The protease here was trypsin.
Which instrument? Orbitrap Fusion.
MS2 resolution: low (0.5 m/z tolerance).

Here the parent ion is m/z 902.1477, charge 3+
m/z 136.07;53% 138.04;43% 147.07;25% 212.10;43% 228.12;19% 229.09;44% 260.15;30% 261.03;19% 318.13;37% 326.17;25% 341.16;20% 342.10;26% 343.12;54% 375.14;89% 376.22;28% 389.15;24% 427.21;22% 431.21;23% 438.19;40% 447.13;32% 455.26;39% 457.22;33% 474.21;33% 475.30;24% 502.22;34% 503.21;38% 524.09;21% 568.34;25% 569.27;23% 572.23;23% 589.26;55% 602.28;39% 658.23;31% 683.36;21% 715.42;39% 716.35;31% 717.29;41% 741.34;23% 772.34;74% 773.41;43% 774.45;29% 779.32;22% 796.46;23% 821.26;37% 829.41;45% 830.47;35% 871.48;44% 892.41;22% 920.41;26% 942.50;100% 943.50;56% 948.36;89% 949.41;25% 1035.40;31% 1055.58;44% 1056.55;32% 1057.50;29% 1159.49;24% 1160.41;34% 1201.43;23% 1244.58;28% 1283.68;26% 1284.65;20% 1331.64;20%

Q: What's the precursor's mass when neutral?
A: From (m/z − 1.00728) × 3 we get 2703.421 Da.

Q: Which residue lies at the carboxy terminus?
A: K, that is, lysine.

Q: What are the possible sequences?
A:
  LM[+15.9949]GLAPYGEPNYVDLILNNLIDLK (99%)

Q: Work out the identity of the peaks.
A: 136.07 = immonium Y, 147.07 = y1, 260.15 = y2, 318.13 = b3, 375.14 = y3, 376.22 = y3 iso1, 431.21 = b4, 502.22 = b5, 683.36 = y12-NH3++ or y12-H2O++, 715.42 = y6, 829.41 = y7, 920.41 = a9, 942.50 = y8, 948.36 = b9, 949.41 = b9 iso1, 1055.58 = y9, 1056.55 = y9 iso1, 1159.49 = b11, 1283.68 = y11, 1284.65 = y11 iso1